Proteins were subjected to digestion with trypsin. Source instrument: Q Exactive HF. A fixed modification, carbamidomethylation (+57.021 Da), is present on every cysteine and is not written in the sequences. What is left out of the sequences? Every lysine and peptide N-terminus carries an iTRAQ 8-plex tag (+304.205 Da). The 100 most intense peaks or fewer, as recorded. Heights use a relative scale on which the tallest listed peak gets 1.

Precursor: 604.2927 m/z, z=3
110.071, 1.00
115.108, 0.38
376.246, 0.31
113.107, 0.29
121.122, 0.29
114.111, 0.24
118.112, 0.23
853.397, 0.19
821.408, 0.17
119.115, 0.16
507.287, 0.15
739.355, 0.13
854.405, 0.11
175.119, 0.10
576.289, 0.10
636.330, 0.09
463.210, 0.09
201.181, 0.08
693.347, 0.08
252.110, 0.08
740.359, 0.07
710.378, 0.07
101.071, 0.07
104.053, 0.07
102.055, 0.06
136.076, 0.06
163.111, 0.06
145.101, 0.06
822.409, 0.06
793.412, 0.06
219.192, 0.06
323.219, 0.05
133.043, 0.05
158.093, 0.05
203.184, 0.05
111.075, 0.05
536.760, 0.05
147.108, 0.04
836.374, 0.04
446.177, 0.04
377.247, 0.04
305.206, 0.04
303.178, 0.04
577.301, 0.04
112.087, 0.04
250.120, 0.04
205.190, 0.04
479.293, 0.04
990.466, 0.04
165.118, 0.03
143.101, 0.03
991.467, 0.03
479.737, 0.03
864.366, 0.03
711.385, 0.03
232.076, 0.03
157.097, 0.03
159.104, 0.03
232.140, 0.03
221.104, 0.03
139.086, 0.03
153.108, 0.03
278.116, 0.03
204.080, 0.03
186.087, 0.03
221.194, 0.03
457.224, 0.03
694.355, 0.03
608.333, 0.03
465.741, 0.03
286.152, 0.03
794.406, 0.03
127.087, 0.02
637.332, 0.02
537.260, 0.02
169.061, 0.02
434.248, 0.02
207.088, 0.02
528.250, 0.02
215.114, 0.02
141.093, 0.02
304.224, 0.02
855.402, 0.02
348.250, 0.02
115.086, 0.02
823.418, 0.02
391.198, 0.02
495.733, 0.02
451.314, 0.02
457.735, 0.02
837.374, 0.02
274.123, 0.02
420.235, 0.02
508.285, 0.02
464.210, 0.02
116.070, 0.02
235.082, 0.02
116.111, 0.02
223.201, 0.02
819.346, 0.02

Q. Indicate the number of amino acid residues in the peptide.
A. The peptide has 13 residues.

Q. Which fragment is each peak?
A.
- 101.07: immonium Q
- 102.06: immonium E
- 104.05: immonium M
- 110.07: immonium H
- 111.08: immonium H isotope
- 112.09: immonium R-17
- 113.11: tag reporter
- 114.11: tag reporter
- 115.11: tag reporter
- 116.11: tag reporter
- 118.11: tag reporter
- 119.12: tag reporter
- 121.12: tag reporter
- 133.04: immonium C(cam)
- 136.08: immonium Y
- 158.09: y1-17
- 175.12: y1
- 186.09: int. GQ
- 204.08: int. CA-28
- 215.11: y2-17
- 232.08: int. CA
- 232.14: y2
- 250.12: int. NY-28
- 252.11: int. HN
- 274.12: int. LC
- 278.12: int. NY
- 286.15: y3-17
- 303.18: y3
- 348.25: a1
- 376.25: b1
- 377.25: b1 isotope
- 391.20: int. NYL
- 446.18: y4-17
- 463.21: y4
- 464.21: y4 isotope
- 479.29: a2
- 479.74: b6^2+
- 495.73: y8^2+
- 507.29: b2
- 508.29: b2 isotope
- 528.25: b7-17^2+
- 536.76: b7^2+
- 537.26: b7^2+ isotope
- 576.29: y5
- 608.33: a3
- 636.33: b3
- 637.33: b3 isotope
- 693.35: b4
- 694.36: b4 isotope
- 739.36: y6
- 740.36: y6 isotope
- 793.41: a5
- 821.41: b5
- 822.41: b5 isotope
- 823.42: b5 2nd isotope
- 836.37: y7-17
- 837.37: y7-17 isotope
- 853.40: y7
- 854.41: y7 isotope
- 855.40: y7 2nd isotope
- 990.47: y8
- 991.47: y8 isotope

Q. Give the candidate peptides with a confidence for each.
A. AMEGQHNYLCAGR, 0.99

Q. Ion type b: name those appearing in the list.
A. b1, b2, b3, b4, b5, b6 and b7.

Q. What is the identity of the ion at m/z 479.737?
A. The signal at m/z 479.737 is annotated b6^2+: the first 6 residues (AMEGQH), charge 2+.